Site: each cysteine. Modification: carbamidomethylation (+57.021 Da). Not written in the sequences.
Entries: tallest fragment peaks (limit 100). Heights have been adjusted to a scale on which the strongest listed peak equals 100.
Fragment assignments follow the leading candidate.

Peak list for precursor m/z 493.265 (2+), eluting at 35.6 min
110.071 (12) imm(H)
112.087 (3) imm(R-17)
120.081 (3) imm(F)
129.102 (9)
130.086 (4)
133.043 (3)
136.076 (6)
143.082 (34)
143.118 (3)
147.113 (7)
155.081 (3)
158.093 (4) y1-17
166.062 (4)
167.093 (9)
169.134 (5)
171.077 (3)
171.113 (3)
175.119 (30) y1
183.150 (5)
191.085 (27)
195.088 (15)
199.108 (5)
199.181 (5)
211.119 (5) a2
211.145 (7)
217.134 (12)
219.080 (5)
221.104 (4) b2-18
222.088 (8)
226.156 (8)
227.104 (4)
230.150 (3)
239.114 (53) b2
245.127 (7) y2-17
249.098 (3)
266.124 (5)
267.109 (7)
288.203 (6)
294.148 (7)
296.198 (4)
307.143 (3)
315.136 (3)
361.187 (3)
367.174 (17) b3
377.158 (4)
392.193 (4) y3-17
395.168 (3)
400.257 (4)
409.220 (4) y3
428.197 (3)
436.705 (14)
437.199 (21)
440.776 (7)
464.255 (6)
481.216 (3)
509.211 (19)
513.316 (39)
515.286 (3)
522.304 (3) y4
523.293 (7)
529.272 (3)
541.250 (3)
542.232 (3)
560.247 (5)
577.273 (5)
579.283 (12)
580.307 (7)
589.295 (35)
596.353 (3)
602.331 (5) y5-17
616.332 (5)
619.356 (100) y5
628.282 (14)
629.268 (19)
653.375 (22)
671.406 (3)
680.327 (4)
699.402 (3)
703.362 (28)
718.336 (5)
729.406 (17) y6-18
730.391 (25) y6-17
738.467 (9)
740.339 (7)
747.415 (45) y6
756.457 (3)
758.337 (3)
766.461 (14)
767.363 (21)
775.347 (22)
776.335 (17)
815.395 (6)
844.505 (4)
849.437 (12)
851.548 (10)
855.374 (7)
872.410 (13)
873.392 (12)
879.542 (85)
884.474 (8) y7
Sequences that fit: {"THQPIFSR": "confident, 99%"}
PTMs: none | Elemental formula: C44H68N14O12 | Theoretical neutral mass: 984.5141 Da | Cleavages seen: 6 of 7 | Order taken from the database: F6-S7
Likely also present: SMSTDGLM[+15.9949]K (2+, m/z 493.22): y1 at 147.113, b2 at 219.080, y2 at 294.148, y4 at 464.255, y5 at 579.283, y6 at 680.327, y7 at 767.363

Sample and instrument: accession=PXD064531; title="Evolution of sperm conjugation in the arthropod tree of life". Conditions of this sample: organism: Cuerna striata; material: spermatostyles (pooled from several males); extract: SDS-PAGE gel slice, in-gel tryptic digest; fraction: gel slice 3. Protease used: trypsin. Run on Orbitrap Fusion Lumos.